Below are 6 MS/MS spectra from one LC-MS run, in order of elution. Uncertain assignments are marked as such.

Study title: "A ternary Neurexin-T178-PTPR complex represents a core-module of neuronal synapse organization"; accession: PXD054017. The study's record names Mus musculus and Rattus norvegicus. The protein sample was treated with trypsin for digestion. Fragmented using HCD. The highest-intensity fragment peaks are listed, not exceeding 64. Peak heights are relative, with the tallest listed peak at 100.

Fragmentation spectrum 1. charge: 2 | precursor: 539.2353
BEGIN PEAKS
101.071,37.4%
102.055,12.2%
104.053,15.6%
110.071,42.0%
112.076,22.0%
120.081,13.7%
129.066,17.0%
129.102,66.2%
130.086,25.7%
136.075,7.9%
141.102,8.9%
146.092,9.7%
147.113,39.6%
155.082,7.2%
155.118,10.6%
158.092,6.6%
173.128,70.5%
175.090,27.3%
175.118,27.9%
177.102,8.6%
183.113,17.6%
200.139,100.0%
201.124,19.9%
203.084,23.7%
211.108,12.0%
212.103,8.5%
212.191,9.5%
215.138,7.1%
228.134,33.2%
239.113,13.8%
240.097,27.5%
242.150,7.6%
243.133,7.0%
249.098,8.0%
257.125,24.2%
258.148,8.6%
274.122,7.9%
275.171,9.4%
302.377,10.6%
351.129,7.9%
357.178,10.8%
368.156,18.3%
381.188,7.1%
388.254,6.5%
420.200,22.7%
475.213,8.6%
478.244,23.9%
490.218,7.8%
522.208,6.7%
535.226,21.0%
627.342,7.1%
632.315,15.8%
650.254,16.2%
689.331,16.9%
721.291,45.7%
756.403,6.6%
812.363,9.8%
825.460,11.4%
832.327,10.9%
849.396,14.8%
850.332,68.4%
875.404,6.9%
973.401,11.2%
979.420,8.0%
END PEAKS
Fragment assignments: imm. E 102.06 | y1-NH3+ 158.09 | y1+ 175.12 | a2+ 200.14 | b2-NH3+ 211.11 | b2+ 228.13 | b3+ 357.18 | y3+ 420.20 | y4+ 535.23 | y5+ 650.25 | y6+ 721.29 | y7-H2O+ 832.33 | y7+ 850.33
Ranked matches: {"NLEADDAC[Propionamide]R": "75%", "anything else": "25%"}
Precursor neutral mass: 1076.456 Da

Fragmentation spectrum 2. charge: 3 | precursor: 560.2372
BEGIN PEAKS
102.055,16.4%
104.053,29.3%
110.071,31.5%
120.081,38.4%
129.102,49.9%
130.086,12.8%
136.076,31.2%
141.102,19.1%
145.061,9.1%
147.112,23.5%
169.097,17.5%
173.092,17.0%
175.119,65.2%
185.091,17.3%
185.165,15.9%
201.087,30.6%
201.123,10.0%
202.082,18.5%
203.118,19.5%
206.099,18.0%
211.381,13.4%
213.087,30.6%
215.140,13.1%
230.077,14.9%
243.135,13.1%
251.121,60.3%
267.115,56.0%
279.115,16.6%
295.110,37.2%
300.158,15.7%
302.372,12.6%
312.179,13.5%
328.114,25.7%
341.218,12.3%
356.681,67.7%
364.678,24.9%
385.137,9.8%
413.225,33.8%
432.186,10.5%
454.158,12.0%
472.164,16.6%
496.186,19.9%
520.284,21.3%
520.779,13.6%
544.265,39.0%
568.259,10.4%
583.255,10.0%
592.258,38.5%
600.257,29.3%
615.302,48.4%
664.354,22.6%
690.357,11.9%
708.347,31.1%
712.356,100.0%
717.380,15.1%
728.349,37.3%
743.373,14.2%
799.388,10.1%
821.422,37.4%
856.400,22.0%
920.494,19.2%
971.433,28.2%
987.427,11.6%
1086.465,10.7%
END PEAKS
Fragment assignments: imm. M 104.05 | imm. H 110.07 | imm. F 120.08 | internal PA-CO 141.10 | internal GS 145.06 | internal PA 169.10 | y1+ 175.12 | internal SP 185.09 | internal SN 202.08 | internal PD 213.09 | a2+ 267.12 | b2+ 295.11 | y2+ 312.18 | internal PDN[Deamidated] 328.11 | y6++ 356.68 | internal PDN[Deamidated]G 385.14 | y3+ 413.23 | b4-CH4SO+ 432.19 | internal PDN[Deamidated]GS 472.16 | b4+ 496.19 | y4+ 544.27 | y11-H2O++ 583.26 | y11++ 592.26 | y5+ 615.30 | y6+ 712.36 | y7+ 799.39 | y8+ 856.40 | y9+ 971.43 | y10+ 1086.47
Ranked matches: {"M[Oxidation]FSNPDN[Deamidated]GSPAMTHR": "40%", "anything else": "60%"}
Precursor neutral mass: 1677.690 Da

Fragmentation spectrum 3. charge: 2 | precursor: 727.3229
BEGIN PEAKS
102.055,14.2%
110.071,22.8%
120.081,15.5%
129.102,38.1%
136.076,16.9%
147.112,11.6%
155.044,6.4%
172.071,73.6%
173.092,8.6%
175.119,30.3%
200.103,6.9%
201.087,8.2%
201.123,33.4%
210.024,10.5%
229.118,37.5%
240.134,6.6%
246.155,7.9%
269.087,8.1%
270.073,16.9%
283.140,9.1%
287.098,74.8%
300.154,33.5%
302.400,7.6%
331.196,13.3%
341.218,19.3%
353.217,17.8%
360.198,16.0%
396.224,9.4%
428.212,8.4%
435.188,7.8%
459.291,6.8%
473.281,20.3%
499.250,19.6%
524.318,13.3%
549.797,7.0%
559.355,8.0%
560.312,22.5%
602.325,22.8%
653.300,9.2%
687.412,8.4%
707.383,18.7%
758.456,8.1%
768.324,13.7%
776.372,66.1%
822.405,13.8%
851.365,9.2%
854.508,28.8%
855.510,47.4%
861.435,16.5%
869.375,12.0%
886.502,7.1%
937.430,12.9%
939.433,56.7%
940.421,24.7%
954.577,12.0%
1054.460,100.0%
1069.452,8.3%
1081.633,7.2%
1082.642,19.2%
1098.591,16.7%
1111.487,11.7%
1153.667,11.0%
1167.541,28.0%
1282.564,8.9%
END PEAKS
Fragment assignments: imm. E 102.06 | imm. Y 136.08 | b2-NH3+ 155.04 | b2+ 172.07 | y1+ 175.12 | internal DI-CO 201.12 | internal DI 229.12 | y2+ 246.16 | b3-H2O+ 269.09 | b3-NH3+ 270.07 | b3+ 287.10 | y3+ 360.20 | internal ELNA 428.21 | y4+ 473.28 | y5+ 602.33 | y6+ 776.37 | y7+ 939.43 | y7+ 13C 940.42 | y8+ 1054.46 | y9+ 1167.54 | y10+ 1282.56
Ranked matches: {"NGDIDYC[Propionamide]ELNAR": "90%"}
Monoisotopic mass: 1452.6303 Da | Precursor neutral mass: 1452.631 Da | Order not fixed by the main ion series: N1-G2

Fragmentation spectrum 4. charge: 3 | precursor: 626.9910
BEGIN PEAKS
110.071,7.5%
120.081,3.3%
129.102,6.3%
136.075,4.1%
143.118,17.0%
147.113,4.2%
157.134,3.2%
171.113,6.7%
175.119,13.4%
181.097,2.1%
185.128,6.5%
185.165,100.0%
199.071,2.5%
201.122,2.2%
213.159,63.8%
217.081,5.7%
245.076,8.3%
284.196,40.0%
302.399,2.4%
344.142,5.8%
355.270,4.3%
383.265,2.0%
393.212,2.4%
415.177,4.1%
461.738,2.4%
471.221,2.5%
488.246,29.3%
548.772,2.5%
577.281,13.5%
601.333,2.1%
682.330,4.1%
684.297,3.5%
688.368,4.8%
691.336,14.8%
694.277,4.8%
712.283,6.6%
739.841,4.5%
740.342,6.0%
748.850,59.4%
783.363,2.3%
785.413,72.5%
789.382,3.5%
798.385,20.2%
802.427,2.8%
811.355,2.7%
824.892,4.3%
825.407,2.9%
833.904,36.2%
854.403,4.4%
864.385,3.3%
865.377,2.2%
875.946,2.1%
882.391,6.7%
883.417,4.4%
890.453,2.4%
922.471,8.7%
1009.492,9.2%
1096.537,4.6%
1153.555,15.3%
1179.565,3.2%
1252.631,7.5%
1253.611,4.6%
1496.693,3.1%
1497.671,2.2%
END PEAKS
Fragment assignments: imm. H 110.07 | internal AV-CO 143.12 | internal IA-CO 157.13 | internal AV 171.11 | y1+ 175.12 | internal IA 185.13 | a2+ 185.17 | internal SE-H2O 199.07 | internal SL 201.12 | b2+ 213.16 | internal SE 217.08 | internal N[Deamidated]E 245.08 | b3+ 284.20 | internal VN[Deamidated]E 344.14 | a4+ 355.27 | b4+ 383.27 | y7++ 393.21 | internal AVN[Deamidated]E 415.18 | y8++ 461.74 | y4-NH3+ 471.22 | y4+ 488.25 | y10++ 548.77 | y11++ 577.28 | y5+ 601.33 | y13-H2O++ 682.33 | y6+ 688.37 | y13++ 691.34 | y14-H2O++ 739.84 | y14-NH3++ 740.34 | y14++ 748.85 | y7+ 785.41 | y15-H2O++ 789.38 | y15++ 798.39 | y16-H2O++ 824.89 | y16-H2O++ 13C 825.41 | y16++ 833.90 | y17++ 890.45 | y8+ 922.47 | y10+ 1096.54 | y11+ 1153.56 | y12+ 1252.63 | y14+ 1496.69
Ranked matches: {"VIAVN[Deamidated]EVGSSHPSLPSER": "35%", "anything else": "65%"}
Precursor neutral mass: 1877.951 Da

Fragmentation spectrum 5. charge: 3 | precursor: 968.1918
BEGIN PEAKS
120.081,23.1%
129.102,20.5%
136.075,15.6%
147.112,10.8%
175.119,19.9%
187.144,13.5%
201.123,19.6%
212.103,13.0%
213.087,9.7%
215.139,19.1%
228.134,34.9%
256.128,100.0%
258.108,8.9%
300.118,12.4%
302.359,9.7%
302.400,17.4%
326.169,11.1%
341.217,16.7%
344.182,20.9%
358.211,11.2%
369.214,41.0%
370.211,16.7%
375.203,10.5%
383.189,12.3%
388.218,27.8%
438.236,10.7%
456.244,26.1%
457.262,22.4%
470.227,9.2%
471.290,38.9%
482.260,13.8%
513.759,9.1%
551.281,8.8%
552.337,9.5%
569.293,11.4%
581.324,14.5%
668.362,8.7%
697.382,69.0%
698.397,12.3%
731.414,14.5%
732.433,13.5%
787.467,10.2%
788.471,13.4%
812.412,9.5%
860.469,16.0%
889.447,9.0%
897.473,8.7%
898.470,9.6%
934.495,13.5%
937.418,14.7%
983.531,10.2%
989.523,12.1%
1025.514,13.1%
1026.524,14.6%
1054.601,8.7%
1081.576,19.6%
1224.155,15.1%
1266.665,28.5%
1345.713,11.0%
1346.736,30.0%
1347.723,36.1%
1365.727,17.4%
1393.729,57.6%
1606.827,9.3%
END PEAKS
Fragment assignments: imm. F 120.08 | y1-H2O+ 129.10 | y1+ 147.11 | internal IS 201.12 | internal PN 212.10 | internal PD 213.09 | a2+ 228.13 | b2+ 256.13 | internal SPD 300.12 | internal PDL 326.17 | a3+ 341.22 | b3+ 369.21 | internal FLN 375.20 | internal PDLG 383.19 | b4-H2O+ 438.24 | b4+ 456.24 | internal KDPE 470.23 | y4+ 471.29 | internal PDLGV 482.26 | internal PEPNI 551.28 | internal PDLGVV 581.32 | y6+ 697.38 | y6+ 13C 698.40 | y7+ 812.41 | y15++ 860.47 | y17++ 983.53 | y22++ 1224.16 | y12+ 1393.73
Ranked matches: {"[Formyl]-NLISPDLGVVFLNVPENLKDPEPNIK": "35%", "anything else": "65%"}
Precursor neutral mass: 2901.554 Da

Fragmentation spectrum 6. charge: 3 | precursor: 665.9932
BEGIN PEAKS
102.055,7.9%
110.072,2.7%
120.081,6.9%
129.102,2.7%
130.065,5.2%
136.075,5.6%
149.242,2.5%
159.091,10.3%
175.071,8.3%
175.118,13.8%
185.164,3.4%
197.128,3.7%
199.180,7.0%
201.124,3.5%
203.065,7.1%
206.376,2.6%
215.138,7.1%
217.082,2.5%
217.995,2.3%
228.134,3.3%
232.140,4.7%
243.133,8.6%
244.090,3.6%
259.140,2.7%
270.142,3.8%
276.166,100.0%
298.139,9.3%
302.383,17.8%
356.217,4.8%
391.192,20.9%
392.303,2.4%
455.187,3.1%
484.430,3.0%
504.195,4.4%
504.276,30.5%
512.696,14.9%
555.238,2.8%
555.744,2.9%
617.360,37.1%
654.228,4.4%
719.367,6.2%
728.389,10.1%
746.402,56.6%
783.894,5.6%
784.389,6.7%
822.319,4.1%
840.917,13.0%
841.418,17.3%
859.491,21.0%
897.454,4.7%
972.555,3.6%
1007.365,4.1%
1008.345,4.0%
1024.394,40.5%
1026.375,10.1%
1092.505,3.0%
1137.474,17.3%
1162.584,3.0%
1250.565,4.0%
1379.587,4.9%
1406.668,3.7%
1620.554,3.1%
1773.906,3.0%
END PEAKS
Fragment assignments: imm. E 102.06 | imm. W 159.09 | a2+ 175.07 | y1+ 175.12 | internal SL 201.12 | b2+ 203.07 | internal LE-CO 215.14 | internal DT 217.08 | internal LN 228.13 | internal LE 243.13 | internal NE 244.09 | y2-NH3+ 259.14 | y2+ 276.17 | b3-H2O+ 298.14 | internal LLE 356.22 | y3+ 391.19 | y4+ 504.28 | y5+ 617.36 | y12++ 719.37 | y6-H2O+ 728.39 | y6+ 746.40 | y13++ 783.89 | y13++ 13C 784.39 | y14++ 840.92 | y14++ 13C 841.42 | y7+ 859.49 | y15++ 897.45 | b9-NH3+ 1007.37 | b9+ 1024.39 | b10+ 1137.47 | b11+ 1250.57
Ranked matches: {"DSLNEAWADLLELLDTR with a sodium ion in place of a proton (+21.982 Da); the site is not settled": "90%"}
Precursor neutral mass: 1994.958 Da